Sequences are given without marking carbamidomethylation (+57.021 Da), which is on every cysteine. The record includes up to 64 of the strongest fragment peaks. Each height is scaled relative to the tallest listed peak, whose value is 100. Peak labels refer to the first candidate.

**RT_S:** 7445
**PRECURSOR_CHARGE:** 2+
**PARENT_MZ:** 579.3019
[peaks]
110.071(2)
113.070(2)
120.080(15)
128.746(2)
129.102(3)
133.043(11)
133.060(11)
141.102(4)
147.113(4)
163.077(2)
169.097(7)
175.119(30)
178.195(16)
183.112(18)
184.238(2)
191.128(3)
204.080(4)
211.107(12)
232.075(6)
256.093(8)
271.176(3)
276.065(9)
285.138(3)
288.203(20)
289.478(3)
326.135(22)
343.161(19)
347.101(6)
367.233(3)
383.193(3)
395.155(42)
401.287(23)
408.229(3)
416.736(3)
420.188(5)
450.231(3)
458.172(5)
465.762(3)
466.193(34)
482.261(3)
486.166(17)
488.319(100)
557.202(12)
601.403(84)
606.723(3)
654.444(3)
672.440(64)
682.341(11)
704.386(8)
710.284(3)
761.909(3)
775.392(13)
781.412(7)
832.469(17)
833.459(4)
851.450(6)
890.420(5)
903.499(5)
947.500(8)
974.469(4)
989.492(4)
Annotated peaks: y1 +R at 175.119; y2 +I at 288.203; y3 +L at 401.287; y4 +S at 488.319; y5 +L at 601.403; y6 +A at 672.440; y7 +C at 832.469; y7++ at 416.736; y8 +D at 947.500; b2 +[Gln->pyro-Glu]-QV at 211.107; b3 +D at 326.135; b4 +C at 486.166; b5 +A at 557.202; y2-NH3 at 271.176; y7-NH3++ at 408.229; a2 at 183.112; a4 at 458.172; internal CA-CO at 204.080; internal CA at 232.075; internal DC at 276.065; internal DCA at 347.101; imm C(cam) at 133.043
Sequence: [Gln->pyro-Glu]-QVDCALSLIR 0.99
Molecular formula: C49H84N14O16S | Explained intensity: 63% | Backbone bonds with an ion: 8 of 9 | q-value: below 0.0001 | Protein's organism: Homo sapiens | Precursor neutral mass: 1156.589 Da

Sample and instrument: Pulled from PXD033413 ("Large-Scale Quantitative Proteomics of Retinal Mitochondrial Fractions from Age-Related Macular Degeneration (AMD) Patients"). This sample is of Homo sapiens origin. RPE pellets freeze/thawed, differential centrifugation to organelle-enriched fraction; surfactant cocktail extraction, precipitation, on-pellet tryptic digestion; nano-LC (65 cm C18, 180 min) Orbitrap Fusion Lumos DDA, HCD, 240k MS1 (IonStar label-free). The sample: material: retinal pigment epithelium, organelle-enriched fraction; clinical group: no AMD (Minnesota Grading System stage 1). Protease for the digest: trypsin. Data were collected on Orbitrap Fusion Lumos.